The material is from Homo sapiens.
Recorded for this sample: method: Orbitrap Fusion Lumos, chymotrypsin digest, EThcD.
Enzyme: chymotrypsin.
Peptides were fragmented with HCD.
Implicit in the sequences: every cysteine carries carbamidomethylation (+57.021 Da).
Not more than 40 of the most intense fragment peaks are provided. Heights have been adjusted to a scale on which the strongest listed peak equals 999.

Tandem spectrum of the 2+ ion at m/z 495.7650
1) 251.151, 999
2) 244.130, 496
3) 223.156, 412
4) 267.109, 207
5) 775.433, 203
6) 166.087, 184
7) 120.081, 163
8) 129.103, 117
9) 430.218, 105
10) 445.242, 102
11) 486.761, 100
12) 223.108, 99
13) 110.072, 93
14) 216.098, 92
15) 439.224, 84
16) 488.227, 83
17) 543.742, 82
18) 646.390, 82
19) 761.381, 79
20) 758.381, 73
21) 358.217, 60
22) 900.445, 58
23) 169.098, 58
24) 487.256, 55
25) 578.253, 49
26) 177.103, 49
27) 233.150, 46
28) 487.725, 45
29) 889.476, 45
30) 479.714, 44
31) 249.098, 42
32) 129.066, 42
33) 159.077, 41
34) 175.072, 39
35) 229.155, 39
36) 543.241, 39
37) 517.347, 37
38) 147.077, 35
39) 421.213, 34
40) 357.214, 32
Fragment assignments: 775.433: y6; 430.218: b7++; 445.242: y7++; 486.761: precursor-H2O++; 216.098: b2; 646.390: y5; 758.381: b6; 487.256: precursor-NH3++; 233.150: y2; 889.476: y7; 517.347: y4; 421.213: b7-H2O++
Best match: TNEERKTL (90%)
Modified residues: none
Chemical formula: C40H71N13O16
Explained intensity: 21%
Bonds covered: 6 of 7
Neutral mass: 989.515 Da